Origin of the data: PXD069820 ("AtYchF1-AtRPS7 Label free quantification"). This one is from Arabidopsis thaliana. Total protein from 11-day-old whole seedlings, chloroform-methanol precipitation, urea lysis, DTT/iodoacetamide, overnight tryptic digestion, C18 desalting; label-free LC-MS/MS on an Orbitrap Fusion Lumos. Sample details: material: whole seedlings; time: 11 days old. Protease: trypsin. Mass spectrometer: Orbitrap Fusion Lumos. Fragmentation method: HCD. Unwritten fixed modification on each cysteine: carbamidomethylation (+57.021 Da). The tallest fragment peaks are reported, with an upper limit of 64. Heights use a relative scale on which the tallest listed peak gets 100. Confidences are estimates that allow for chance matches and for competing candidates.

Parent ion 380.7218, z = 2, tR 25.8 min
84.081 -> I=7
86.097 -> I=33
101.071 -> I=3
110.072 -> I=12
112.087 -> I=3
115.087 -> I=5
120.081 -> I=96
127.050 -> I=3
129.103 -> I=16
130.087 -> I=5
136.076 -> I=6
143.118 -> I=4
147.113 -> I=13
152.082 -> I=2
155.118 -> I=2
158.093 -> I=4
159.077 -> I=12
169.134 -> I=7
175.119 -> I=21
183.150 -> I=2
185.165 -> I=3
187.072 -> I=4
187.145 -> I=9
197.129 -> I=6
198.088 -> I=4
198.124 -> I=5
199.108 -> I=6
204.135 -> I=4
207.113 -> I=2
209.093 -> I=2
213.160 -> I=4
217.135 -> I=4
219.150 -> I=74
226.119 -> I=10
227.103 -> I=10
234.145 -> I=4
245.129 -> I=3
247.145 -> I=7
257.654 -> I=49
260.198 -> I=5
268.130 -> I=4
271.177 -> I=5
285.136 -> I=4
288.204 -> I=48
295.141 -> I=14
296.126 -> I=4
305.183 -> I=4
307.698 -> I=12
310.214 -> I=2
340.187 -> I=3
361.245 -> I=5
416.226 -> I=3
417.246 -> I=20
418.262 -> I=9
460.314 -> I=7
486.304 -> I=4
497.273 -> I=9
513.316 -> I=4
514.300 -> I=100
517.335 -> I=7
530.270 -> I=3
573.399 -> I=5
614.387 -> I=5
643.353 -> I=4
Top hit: GVPFVGGK
Chance of being right: 0.90
Modified residues: none | Chemical formula: C36H57N9O9 | Error: +1.5 ppm | Matched intensity: 18% | Residues whose order the peaks leave open: G1-G6
Interpreted peaks: 84.081: imm. K-NH3, 120.081: imm. F, 129.103: a2, 130.087: y1-NH3, 147.113: y1, 204.135: y2